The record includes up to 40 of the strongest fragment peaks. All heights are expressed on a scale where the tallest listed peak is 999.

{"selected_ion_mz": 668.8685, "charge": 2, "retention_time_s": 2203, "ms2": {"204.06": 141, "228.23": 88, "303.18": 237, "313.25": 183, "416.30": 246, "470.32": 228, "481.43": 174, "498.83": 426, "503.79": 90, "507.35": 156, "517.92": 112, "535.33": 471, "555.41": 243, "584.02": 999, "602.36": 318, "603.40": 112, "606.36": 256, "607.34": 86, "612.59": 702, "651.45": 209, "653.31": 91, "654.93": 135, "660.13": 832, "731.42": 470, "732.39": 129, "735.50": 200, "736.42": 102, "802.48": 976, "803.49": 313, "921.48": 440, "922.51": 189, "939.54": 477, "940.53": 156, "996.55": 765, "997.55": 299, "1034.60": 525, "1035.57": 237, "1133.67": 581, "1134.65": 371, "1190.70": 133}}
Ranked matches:
1. LGGIGHAEGEIVGK [very high, 99%]
Error: +5.8 ppm | Explained intensity: 93% | Cleavages seen: 12 of 13 | Observed mass: 1335.722 Da
Fragment assignments: 204.06 [y2] | 228.23 [b3] | 303.18 [y3] | 313.25 [a4] | 416.30 [y4] | 470.32 [y9^2] | 498.83 [y10^2] | 507.35 [a6] | 517.92 [b11^2] | 535.33 [b6] | 555.41 [y11^2] | 584.02 [y12^2] | 602.36 [y6] | 603.40 [y6 iso1] | 606.36 [b7] | 607.34 [b7 iso1] | 612.59 [y13^2] | 660.13 [precursor-H2O^2] | 731.42 [y7] | 732.39 [y7 iso1] | 735.50 [b8] | 736.42 [b8 iso1] | 802.48 [y8] | 803.49 [y8 iso1] | 921.48 [b10] | 939.54 [y9] | 940.53 [y9 iso1] | 996.55 [y10] | 997.55 [y10 iso1] | 1034.60 [b11] | 1035.57 [b11 iso1] | 1133.67 [b12] | 1134.65 [b12 iso1] | 1190.70 [b13]

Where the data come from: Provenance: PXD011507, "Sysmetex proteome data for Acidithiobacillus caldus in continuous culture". The sample was prepared from Acidithiobacillus caldus. Recorded for this sample: strain: DSM 8584; genome: GCF_000175575.2; setting: axenic continuous culture, 38 °C; medium: Mackintosh basal salt medium with 5 mM potassium tetrathionate, pH 2.0. The digestion used trypsin. Fragment spectra were generated by CID and measured on LTQ Orbitrap Elite. MS2 resolution: low (0.5 m/z tolerance).